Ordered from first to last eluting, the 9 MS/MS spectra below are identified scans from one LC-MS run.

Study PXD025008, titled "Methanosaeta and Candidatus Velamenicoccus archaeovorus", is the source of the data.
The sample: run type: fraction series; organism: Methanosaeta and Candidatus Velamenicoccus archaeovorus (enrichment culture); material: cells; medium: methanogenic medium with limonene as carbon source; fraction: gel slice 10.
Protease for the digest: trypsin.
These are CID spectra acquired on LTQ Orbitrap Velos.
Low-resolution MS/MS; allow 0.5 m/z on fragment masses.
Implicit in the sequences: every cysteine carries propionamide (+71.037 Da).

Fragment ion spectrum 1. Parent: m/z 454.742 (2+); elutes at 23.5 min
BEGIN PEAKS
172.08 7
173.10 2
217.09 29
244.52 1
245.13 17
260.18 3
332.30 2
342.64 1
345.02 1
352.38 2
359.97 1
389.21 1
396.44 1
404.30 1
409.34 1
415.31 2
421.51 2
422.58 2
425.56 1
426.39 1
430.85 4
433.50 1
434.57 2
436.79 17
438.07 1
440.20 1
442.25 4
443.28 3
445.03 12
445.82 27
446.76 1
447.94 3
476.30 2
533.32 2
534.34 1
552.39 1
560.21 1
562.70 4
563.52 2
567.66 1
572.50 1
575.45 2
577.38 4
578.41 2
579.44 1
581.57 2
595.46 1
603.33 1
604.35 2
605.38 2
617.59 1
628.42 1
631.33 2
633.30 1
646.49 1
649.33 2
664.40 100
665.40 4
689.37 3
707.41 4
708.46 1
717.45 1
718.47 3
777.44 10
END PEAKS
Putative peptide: MISTSEIK
Estimated confidence: confident
Intensity explained: 61%
Labelled peaks:
m/z 664.40: y_6
m/z 217.09: a_2
m/z 445.82: p-H2O(2+)
m/z 245.13: b_2
m/z 777.44: y_7
m/z 665.40: y_6+i
m/z 577.38: y_5
m/z 260.18: y_2
m/z 332.30: b_3
m/z 578.41: y_5+i

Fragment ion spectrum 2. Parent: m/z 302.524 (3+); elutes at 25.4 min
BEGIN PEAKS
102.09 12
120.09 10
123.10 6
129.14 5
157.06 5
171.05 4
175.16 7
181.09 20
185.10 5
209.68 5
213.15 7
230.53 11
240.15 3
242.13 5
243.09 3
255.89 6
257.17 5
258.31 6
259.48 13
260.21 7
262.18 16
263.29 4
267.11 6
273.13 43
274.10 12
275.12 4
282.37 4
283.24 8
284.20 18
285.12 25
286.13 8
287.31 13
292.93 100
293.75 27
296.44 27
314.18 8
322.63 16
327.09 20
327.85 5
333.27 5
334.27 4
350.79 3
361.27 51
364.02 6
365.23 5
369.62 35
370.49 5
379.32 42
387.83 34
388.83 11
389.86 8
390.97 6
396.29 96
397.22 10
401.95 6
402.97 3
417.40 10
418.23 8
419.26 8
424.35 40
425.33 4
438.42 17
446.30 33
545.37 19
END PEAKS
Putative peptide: KFGIVVSR
Estimated confidence: confident
Intensity explained: 25%
Labelled peaks:
m/z 361.27: y_3
m/z 273.13: b_5(2+)
m/z 446.30: b_4
m/z 181.09: y_3(2+)
m/z 545.37: b_5
m/z 322.63: b_6(2+)
m/z 262.18: y_2
m/z 287.31: y_5(2+)
m/z 230.53: y_4(2+)
m/z 120.09: imm. F
m/z 175.16: y_1
m/z 333.27: b_3

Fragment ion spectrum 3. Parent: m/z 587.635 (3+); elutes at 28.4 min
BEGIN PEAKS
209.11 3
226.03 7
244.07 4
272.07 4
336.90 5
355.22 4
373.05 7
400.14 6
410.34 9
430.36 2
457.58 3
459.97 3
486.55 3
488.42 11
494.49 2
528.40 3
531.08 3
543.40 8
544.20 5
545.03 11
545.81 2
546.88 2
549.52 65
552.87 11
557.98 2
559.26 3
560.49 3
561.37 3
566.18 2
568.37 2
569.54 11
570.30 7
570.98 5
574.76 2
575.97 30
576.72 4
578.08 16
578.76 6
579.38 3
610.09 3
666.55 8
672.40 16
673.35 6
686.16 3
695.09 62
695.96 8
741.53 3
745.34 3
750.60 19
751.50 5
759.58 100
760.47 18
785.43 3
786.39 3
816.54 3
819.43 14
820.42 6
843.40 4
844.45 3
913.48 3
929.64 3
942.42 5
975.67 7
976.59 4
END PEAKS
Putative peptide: DKEGNEIGVFSGKQPR
Estimated confidence: confident
Intensity explained: 62%
Labelled peaks:
m/z 759.58: y_14(2+)
m/z 549.52: y_15(3+)
m/z 695.09: y_13(2+)
m/z 750.60: y_14-H2O(2+)
m/z 672.40: y_6
m/z 819.43: y_7
m/z 545.03: y_10(2+)
m/z 488.42: y_9(2+)
m/z 410.34: y_7(2+)
m/z 666.55: y_12(2+)
m/z 373.05: b_3
m/z 975.67: y_9
m/z 400.14: y_3
m/z 820.42: y_7+i
m/z 942.42: b_9
m/z 843.40: b_8
m/z 244.07: b_2
m/z 355.22: b_3-H2O
m/z 976.59: y_9+i
m/z 272.07: y_2
m/z 528.40: y_4
m/z 844.45: b_8+i

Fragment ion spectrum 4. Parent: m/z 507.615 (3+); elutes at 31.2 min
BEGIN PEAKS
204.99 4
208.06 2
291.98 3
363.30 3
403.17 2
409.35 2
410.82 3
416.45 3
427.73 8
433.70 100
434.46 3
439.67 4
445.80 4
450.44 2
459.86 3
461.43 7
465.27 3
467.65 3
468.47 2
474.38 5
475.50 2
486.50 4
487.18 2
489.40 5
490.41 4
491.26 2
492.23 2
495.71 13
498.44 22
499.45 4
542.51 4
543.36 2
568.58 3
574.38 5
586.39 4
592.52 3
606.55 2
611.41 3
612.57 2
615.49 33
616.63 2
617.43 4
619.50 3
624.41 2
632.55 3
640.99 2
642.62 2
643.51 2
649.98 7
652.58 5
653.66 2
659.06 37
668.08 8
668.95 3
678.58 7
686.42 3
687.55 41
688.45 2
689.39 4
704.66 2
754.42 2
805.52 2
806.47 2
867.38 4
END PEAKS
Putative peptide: FGSPTITKDGVTVAK
Estimated confidence: confident
Intensity explained: 52%
Labelled peaks:
m/z 433.70: y_13-H2O(3+)
m/z 687.55: y_14(2+)
m/z 659.06: y_13(2+)
m/z 615.49: y_12(2+)
m/z 574.38: y_6
m/z 689.39: y_7
m/z 204.99: b_2
m/z 459.86: y_9(2+)
m/z 409.35: y_8(2+)

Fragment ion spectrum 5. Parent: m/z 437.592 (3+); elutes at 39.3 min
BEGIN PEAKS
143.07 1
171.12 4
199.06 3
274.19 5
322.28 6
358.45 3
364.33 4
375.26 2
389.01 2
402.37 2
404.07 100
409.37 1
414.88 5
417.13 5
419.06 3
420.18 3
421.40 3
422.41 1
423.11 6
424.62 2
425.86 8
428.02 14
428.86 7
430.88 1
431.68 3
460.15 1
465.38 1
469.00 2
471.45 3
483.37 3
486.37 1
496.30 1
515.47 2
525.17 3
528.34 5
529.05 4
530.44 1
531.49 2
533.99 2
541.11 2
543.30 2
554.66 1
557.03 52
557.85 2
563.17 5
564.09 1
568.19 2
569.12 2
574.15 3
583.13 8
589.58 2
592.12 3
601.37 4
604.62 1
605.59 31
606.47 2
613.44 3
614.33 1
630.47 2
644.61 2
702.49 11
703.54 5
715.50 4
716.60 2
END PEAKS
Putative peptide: TPGNILAIRPMK
Estimated confidence: confident
Intensity explained: 57%
Labelled peaks:
m/z 404.07: y_11(3+)
m/z 557.03: y_10(2+)
m/z 605.59: y_11(2+)
m/z 583.13: b_11(2+)
m/z 414.88: y_7(2+)
m/z 528.34: y_9(2+)
m/z 171.12: a_2
m/z 715.50: y_6
m/z 483.37: b_5
m/z 471.45: y_8(2+)
m/z 199.06: b_2
m/z 716.60: y_6+i

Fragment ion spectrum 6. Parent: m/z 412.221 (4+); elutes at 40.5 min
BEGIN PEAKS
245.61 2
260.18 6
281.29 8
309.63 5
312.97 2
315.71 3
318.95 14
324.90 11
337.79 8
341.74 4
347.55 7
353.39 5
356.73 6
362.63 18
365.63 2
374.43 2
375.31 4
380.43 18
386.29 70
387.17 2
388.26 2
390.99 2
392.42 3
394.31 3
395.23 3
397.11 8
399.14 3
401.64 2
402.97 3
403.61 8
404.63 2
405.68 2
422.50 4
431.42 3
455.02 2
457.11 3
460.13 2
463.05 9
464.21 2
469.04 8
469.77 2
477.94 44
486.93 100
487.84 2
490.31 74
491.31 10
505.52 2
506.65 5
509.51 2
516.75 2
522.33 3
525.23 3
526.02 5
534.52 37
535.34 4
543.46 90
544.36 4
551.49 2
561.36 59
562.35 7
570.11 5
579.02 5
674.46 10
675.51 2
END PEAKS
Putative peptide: EKEKDLTQLADDIK
Estimated confidence: confident
Intensity explained: 75%
Labelled peaks:
m/z 486.93: b_8(2+)
m/z 543.46: b_9(2+)
m/z 490.31: y_4
m/z 386.29: b_10(3+)
m/z 561.36: y_5
m/z 477.94: b_8-H2O(2+)
m/z 534.52: b_9-H2O(2+)
m/z 362.63: b_9(3+)
m/z 324.90: b_8(3+)
m/z 674.46: y_6
m/z 491.31: y_4+i
m/z 463.05: b_12(3+)
m/z 281.29: y_5(2+)
m/z 562.35: y_5+i
m/z 260.18: y_2
m/z 375.31: y_3
m/z 675.51: y_6+i

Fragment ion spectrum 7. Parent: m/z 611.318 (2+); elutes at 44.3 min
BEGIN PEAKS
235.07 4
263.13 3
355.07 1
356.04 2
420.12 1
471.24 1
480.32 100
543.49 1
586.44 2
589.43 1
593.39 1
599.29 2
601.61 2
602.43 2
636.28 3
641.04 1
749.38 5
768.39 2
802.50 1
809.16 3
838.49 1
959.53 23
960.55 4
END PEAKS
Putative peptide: YVPIITDGGMR
Estimated confidence: probable
Intensity explained: 88%
Labelled peaks:
m/z 480.32: y_9(2+)
m/z 959.53: y_9
m/z 749.38: y_7
m/z 960.55: y_9+i
m/z 235.07: a_2
m/z 636.28: y_6
m/z 263.13: b_2
m/z 586.44: b_5
m/z 602.43: p-H2O(2+)
m/z 802.50: b_7

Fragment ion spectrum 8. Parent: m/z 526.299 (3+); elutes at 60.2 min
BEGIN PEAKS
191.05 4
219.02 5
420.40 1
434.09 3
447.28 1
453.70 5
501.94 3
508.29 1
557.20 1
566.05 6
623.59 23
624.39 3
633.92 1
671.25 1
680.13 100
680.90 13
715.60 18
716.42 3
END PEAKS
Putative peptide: FALDQYINLRPVK
Estimated confidence: confident
Intensity explained: 86%
Labelled peaks:
m/z 680.13: y_11(2+)
m/z 623.59: y_10(2+)
m/z 715.60: y_12(2+)
m/z 566.05: y_9(2+)
m/z 219.02: b_2
m/z 453.70: y_11(3+)
m/z 191.05: a_2
m/z 501.94: y_8(2+)
m/z 447.28: b_4

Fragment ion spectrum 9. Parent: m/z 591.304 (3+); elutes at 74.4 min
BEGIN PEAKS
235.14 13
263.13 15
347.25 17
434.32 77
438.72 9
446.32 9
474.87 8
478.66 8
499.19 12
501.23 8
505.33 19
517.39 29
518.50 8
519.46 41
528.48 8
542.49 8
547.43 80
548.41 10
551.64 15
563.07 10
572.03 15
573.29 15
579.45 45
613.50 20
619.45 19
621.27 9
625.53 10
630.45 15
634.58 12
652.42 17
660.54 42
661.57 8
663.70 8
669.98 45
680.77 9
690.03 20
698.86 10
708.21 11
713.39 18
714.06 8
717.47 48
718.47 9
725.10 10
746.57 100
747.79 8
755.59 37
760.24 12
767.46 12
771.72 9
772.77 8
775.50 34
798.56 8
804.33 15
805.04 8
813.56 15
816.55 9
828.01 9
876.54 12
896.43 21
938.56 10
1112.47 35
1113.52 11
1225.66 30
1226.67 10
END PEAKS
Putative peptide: VYLEFDETDLLSSIK
Estimated confidence: confident
Intensity explained: 63%
Labelled peaks:
m/z 746.57: y_13-H2O(2+)
m/z 547.43: y_5
m/z 434.32: y_4
m/z 669.98: b_11(2+)
m/z 660.54: y_6
m/z 755.59: y_13(2+)
m/z 1112.47: b_9
m/z 775.50: y_7
m/z 1225.66: b_10
m/z 896.43: b_7
m/z 613.50: b_10(2+)
m/z 690.03: y_12-H2O(2+)
m/z 505.33: b_4
m/z 713.39: b_12(2+)
m/z 347.25: y_3
m/z 652.42: b_5
m/z 263.13: b_2
m/z 813.56: b_14(2+)
m/z 235.14: a_2
m/z 876.54: y_8
m/z 499.19: b_8(2+)
m/z 767.46: b_6
m/z 634.58: y_11(2+)
m/z 1113.52: b_9+i
m/z 625.53: y_11-H2O(2+)
m/z 698.86: y_12(2+)
m/z 548.41: y_5+i
m/z 1226.67: b_10+i
m/z 438.72: y_8(2+)
m/z 828.01: y_14-H2O(2+)
m/z 661.57: y_6+i